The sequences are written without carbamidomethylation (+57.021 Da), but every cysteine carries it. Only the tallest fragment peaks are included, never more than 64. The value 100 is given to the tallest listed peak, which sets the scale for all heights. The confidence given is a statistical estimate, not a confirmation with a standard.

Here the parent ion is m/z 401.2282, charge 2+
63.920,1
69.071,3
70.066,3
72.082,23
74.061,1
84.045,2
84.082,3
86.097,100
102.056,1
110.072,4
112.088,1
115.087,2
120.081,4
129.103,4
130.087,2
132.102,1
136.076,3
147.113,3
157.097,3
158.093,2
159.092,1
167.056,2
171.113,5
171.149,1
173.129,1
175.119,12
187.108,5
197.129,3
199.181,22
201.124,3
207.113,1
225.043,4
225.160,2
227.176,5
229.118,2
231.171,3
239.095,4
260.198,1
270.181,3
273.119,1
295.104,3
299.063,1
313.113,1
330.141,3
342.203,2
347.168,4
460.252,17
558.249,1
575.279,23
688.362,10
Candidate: ILDIGDR
ID confidence: 0.99
Modifications: none | Chemical formula: C34H60N10O12 | Calculated mass: 800.4392 Da | Error: +3.3 ppm | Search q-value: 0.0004
Fragment matches:
m/z 175.119: y1
m/z 347.168: y3
m/z 460.252: y4
m/z 575.279: y5
m/z 688.362: y6
m/z 227.176: b2
m/z 342.203: b3
m/z 158.093: y1-NH3
m/z 273.119: y2-NH3
m/z 330.141: y3-NH3
m/z 558.249: y5-NH3
m/z 199.181: a2
m/z 171.113: internal IG
m/z 201.124: internal LD-CO
m/z 229.118: internal LD
m/z 86.097: imm. L/I
m/z 112.088: imm. R-NH3

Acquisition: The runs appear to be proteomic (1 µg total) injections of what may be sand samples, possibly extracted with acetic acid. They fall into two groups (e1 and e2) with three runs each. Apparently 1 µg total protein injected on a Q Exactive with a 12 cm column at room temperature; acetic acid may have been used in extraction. enzyme=trypsin. Peptides were fragmented with HCD.